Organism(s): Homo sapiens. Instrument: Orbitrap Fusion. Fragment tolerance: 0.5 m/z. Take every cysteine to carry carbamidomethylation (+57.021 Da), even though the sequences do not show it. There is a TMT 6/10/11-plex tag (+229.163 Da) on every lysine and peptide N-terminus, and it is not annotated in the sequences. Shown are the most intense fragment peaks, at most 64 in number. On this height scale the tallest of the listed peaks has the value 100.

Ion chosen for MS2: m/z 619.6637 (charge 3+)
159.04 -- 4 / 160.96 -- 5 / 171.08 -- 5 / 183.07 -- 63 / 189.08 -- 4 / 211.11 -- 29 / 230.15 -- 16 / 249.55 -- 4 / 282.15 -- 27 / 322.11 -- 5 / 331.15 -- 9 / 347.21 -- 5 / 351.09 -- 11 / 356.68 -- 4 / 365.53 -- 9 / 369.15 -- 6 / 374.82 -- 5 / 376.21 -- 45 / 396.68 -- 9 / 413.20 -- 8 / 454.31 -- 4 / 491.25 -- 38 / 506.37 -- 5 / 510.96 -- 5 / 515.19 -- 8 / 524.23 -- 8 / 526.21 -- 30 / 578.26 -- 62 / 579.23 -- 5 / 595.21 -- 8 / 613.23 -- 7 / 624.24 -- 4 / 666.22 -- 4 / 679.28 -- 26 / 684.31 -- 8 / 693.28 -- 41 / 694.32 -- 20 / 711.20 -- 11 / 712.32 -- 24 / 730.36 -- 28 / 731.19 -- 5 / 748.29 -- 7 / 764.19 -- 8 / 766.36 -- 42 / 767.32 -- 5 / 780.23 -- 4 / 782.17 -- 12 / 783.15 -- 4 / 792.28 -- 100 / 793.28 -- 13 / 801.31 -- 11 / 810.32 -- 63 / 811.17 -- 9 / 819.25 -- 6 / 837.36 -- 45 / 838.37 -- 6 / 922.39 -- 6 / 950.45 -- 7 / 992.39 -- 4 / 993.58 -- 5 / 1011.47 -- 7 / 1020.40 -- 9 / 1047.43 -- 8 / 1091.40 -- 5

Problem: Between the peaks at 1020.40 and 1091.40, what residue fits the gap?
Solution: The separation is 71.00, consistent with alanine (A) at residue mass 71.04.

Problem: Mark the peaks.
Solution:
* 376.21 = y1 +K
* 491.25 = y2 +D
* 578.26 = y3 +S
* 679.28 = y4 +T
* 766.36 = y5 +S
* 837.36 = y6 +A
* 950.45 = y7 +I
* 1047.43 = y8 +P
* 524.23 = y8++
* 624.24 = b3 +NS[+79.9663]I
* 711.20 = b4 +S
* 810.32 = b5 +V
* 454.31 = b6++ +P
* 1020.40 = b7 +I
* 1091.40 = b8 +A
* 684.31 = b11++ +STS
* 515.19 = y8-H2O++
* 413.20 = b2-H3PO4
* 526.21 = b3-H3PO4
* 613.23 = b4-H3PO4
* 693.28 = b4-H2O
* 712.32 = b5-H3PO4
* 792.28 = b5-H2O
* 922.39 = b7-H3PO4
* 993.58 = b8-H3PO4
* 579.23 = y3 M+1
* 694.32 = b4-H2O M+1
* 767.32 = y5 M+1
* 811.17 = b5 M+1
* 838.37 = y6 M+1

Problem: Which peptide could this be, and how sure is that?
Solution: NS[+79.9663]ISVPIASTSDK
Conf.: 99%
Also possible: -

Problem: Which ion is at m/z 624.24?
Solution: The signal at m/z 624.24 corresponds to b3, namely the first 3 residues (NSI), charge 1+.

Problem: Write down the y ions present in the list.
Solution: y1, y2, y3, y4, y5, y6, y7 and y8.

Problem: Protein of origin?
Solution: Perilipin-1 (PLIN1, O60240), residues 129 to 141.

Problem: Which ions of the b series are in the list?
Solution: b3, b4, b5, b6, b7, b8 and b11.